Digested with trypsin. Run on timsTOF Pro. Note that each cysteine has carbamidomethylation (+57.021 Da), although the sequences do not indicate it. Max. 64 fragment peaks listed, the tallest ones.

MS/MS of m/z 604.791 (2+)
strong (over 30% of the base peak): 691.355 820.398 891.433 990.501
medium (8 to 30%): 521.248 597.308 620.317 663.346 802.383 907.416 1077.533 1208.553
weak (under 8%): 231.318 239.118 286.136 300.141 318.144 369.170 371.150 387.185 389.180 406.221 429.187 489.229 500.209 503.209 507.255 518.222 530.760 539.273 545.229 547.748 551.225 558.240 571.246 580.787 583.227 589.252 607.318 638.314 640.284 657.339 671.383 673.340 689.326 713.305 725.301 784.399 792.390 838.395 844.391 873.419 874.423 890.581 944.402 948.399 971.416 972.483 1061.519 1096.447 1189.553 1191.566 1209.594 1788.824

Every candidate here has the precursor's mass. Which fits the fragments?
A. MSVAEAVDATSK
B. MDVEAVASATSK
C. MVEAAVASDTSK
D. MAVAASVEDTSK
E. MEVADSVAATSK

Answer: A (MSVAEAVDATSK). Matched b and y ions stand at 11 for A, 2 for B, 2 for C, 2 for D and 2 for E.

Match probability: 0.99
Peak identities: 406.22 (y_4), 521.25 (y_5), 620.32 (y_6), 691.36 (y_7), 820.40 (y_8), 891.43 (y_9), 990.50 (y_10), 1077.53 (y_11), 539.27 (y_11++), 318.14 (b_3), 389.18 (b_4), 518.22 (b_5), 589.25 (b_6), 673.34 (y_7-H2O), 802.38 (y_8-H2O), 873.42 (y_9-H2O), 972.48 (y_10-H2O), 530.76 (y_11-NH3++), 500.21 (b_5-H2O), 571.25 (b_6-H2O), 286.14 (internal AVD), 387.19 (internal SVAE)